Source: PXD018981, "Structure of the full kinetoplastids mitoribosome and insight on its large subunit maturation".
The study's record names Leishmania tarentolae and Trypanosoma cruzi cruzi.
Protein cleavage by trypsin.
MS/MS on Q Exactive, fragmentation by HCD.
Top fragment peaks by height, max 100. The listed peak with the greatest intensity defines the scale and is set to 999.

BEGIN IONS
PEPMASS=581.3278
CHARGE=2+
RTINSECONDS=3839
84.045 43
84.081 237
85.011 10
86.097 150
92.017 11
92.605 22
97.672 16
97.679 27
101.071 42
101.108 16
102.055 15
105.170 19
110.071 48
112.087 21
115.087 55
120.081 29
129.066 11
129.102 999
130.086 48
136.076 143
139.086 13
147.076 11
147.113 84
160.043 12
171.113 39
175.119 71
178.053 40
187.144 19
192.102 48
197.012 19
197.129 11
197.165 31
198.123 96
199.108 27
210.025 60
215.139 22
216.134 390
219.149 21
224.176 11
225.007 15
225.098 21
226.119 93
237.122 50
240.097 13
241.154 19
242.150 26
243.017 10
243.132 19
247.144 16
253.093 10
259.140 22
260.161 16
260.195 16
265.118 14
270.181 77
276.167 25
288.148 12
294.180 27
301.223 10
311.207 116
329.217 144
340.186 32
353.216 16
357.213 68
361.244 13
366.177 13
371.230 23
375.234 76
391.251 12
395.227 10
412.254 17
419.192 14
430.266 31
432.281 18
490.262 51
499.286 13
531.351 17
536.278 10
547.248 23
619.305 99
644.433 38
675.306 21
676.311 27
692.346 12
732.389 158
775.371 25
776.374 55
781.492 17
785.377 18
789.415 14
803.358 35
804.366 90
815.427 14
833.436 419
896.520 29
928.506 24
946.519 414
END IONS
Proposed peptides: {"SKLTLEDVTR": "very strong"}
Intensity explained: 48%
Bonds covered: 8 of 9
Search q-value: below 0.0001
Species: Leishmania tarentolae
Precursor neutral mass: 1160.641 Da
Order not shown by the fragments: S1-K2
Peak annotations:
m/z 833.436: y7
m/z 946.519: y8
m/z 216.134: b2
m/z 84.081: immonium K-NH3
m/z 732.389: y6
m/z 86.097: immonium L/I
m/z 329.217: b3
m/z 311.207: b3-H2O
m/z 619.305: y5
m/z 198.123: b2-H2O
m/z 375.234: y3
m/z 175.119: y1
m/z 490.262: y4
m/z 84.045: immonium E-H2O
m/z 430.266: b4
m/z 199.108: b2-NH3
m/z 276.167: y2
m/z 928.506: y8-H2O
m/z 259.140: y2-NH3
m/z 215.139: internal-LT
m/z 112.087: immonium R-NH3
m/z 243.132: internal-LE
m/z 187.144: internal-LT-CO
m/z 412.254: b4-H2O
m/z 101.108: immonium K
m/z 102.055: immonium E
m/z 815.427: y7-H2O
m/z 197.129: internal-LT-H2O
m/z 301.223: a3
Probably mixed in: RMMQQQPQL, 2+, precursor 580.29. Ions: y2 260.161, b2 288.148, y3 357.213, b3 419.192, b4 547.248, b5 675.306